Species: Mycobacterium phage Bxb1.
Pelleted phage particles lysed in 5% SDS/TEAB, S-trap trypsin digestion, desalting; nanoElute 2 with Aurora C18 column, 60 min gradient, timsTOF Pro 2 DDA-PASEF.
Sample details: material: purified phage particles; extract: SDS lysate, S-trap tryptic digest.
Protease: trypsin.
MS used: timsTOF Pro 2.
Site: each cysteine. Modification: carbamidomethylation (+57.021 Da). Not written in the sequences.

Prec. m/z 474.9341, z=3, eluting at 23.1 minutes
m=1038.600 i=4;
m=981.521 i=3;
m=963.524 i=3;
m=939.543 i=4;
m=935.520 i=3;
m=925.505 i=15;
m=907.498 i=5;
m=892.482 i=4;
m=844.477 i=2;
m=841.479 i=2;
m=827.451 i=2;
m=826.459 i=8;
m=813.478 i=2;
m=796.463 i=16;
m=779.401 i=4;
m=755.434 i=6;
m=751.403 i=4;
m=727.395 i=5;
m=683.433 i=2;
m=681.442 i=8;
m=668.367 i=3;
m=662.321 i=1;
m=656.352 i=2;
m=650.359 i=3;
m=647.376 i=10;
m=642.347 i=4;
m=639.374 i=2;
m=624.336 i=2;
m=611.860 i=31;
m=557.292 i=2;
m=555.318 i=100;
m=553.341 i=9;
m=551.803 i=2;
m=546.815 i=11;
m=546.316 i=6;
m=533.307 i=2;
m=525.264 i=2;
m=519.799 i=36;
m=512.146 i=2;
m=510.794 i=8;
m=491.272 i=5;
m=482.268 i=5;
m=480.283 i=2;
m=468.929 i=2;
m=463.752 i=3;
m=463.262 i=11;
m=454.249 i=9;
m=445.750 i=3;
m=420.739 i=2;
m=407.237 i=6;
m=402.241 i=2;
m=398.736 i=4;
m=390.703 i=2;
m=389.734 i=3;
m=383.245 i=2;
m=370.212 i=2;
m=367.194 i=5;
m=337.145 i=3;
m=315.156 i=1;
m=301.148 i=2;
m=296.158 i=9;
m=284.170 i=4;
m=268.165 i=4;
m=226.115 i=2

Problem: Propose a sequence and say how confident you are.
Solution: EAIALEDKGLVHK, probability 99%

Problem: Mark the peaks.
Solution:
284.17	y2
296.16	b3-H2O
301.15	int DKG
367.19	b4-H2O
383.25	y3
389.73	y7-H2O++
398.74	y7++
407.24	int GLVH
454.25	y8-H2O++
463.26	y8++
468.93	precursor-H2O+++
480.28	b5-H2O
510.79	y9-H2O++
519.80	y9++
546.32	y10-H2O++
546.82	y10-NH3++
553.34	y5
555.32	y10++
611.86	y11++
647.38	y12++
681.44	y6
796.46	y7
907.50	y8-H2O
925.51	y8
1038.60	y9